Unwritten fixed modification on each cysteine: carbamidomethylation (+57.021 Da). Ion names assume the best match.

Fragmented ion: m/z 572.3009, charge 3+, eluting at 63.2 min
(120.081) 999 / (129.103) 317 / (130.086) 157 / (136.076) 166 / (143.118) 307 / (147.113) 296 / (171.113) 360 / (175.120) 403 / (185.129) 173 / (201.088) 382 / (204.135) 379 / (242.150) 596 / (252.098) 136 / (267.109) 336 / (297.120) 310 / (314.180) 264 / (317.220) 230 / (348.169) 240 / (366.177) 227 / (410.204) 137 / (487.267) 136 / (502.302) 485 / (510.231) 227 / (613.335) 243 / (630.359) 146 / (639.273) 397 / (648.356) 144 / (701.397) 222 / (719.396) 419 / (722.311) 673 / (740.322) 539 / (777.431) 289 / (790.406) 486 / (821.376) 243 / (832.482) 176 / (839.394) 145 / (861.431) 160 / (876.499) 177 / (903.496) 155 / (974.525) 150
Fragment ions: 147.113: y1, 204.135: y2, 317.220: y3, 502.302: y6, 630.359: y7, 777.431: y8, 876.499: y9, 267.109: b2, 366.177: b3, 510.231: b5, 639.273: b6, 740.322: b7, 839.394: b8, 129.103: y1-H2O, 130.086: y1-NH3, 613.335: y7-NH3, 348.169: b3-H2O, 722.311: b7-H2O, 821.376: b8-H2O, 143.118: int LG-CO, 171.113: int LG, 185.129: int AL, 242.150: int GAL, 120.081: imm. F
Proposed peptides:
#1 HEVSGETVVFQGGALGK 99%
Mods: none | Theoretical neutral mass: 1713.8686 Da | Protein match: Proteasome adapter and scaffold protein ECM29 (ECPAS, Q5VYK3) | Position in protein: 1040-1056 | Species: Homo sapiens | Observed mass: 1713.881 Da

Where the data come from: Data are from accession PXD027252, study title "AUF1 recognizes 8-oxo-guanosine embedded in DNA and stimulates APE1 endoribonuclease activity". Organism of origin: Homo sapiens. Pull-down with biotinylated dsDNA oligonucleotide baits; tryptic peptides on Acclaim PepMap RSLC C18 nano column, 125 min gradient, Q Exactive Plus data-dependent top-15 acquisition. Sample conditions: treatment: bait: dsDNA with 8-oxo-riboG. The proteins underwent trypsin digestion. MS2 fragmentation method: HCD.